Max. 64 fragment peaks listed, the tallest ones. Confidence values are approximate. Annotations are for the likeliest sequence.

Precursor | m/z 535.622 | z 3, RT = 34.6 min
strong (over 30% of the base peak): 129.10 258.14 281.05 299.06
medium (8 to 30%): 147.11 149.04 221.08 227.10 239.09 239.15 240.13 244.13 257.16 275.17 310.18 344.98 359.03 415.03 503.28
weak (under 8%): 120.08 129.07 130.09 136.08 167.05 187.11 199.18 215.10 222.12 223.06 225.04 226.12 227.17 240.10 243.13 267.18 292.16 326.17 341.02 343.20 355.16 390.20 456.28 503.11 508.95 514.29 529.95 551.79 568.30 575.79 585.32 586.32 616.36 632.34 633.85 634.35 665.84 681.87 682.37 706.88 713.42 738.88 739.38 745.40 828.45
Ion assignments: 147.11 = y1, 275.17 = y2, 390.20 = y3, 503.28 = y4, 616.36 = y5, 745.40 = y6, 738.88 = y12^2, 244.13 = b2, 343.20 = b3, 456.28 = b4, 585.32 = b5, 713.42 = b6, 551.79 = b9^2, 665.84 = b11^2, 129.10 = y1-H2O, 130.09 = y1-NH3, 257.16 = y2-H2O, 258.14 = y2-NH3, 706.88 = y12-CH4SO^2, 226.12 = b2-H2O, 227.10 = b2-NH3, 326.17 = b3-NH3, 568.30 = b5-NH3, 514.29 = p-CH4SO^3, 529.95 = p-NH3^3
ID: KDVLEKM[Oxidation]ELLDQK, 99%
Modifications: oxidation on M7
Chemical formula: C69H121N17O24S
Theoretical neutral mass: 1603.8491 Da
Explained intensity: 43%
Cleavages seen: 12 of 12
Source protein: PRKCA-binding protein (PICK1, Q9NRD5)
Location: 313-325
Organism: Homo sapiens
Stretches of unproven order: none

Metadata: Species of origin: Homo sapiens. The peptides come from proteins digested with trypsin. The technique used to fragment the peptides was HCD.